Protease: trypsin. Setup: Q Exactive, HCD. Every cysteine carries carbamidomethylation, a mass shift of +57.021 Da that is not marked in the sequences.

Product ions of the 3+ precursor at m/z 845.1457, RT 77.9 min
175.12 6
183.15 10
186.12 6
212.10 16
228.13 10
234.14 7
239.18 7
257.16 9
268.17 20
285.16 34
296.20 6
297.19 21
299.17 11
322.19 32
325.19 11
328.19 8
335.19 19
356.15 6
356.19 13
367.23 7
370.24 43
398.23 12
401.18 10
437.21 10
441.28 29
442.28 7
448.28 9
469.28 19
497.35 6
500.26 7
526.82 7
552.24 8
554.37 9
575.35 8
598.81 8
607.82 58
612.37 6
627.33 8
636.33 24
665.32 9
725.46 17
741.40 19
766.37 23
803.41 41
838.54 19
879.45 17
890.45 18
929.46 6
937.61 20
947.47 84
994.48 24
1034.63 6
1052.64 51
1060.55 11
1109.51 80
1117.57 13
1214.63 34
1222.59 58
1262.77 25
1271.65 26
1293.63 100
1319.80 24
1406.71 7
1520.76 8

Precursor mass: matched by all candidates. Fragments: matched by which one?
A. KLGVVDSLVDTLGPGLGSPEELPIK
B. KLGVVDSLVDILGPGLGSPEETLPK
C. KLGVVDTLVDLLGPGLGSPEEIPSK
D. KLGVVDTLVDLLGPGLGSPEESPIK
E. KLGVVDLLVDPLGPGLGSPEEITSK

Answer: E

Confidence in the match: near certain, 99%
Interpreted peaks: 234.14 = y2, 335.19 = y3, 448.28 = y4, 803.41 = y7, 890.45 = y8, 947.47 = y9, 1060.55 = y10, 1117.57 = y11, 1214.63 = y12, 607.82 = y12^2+, 1271.65 = y13, 636.33 = y13^2+, 741.40 = y15^2+, 497.35 = b5, 612.37 = b6, 725.46 = b7, 838.54 = b8, 937.61 = b9, 1052.64 = b10, 526.82 = b10^2+, 575.35 = b11^2+, 1262.77 = b12, 1319.80 = b13, 437.21 = y8-NH3^2+, 929.46 = y9-H2O, 598.81 = y12-H2O^2+, 627.33 = y13-H2O^2+, 1034.63 = b10-H2O, 212.10 = internal GPG, 268.17 = internal PLG, 325.19 = internal LGPG, 356.15 = internal PEE
Probable second peptide in the scan: GLGGIAIDDLTLDDFR, charge 2, m/z 845.94; its peaks: 175.12 = y1, 228.13 = b3, 285.16 = b4, 322.19 = y2, 552.24 = y4, 665.32 = y5, 766.37 = y6, 879.45 = y7, 994.48 = y8, 1109.51 = y9, 1222.59 = y10, 1293.63 = y11, 1406.71 = y12, 1520.76 = y14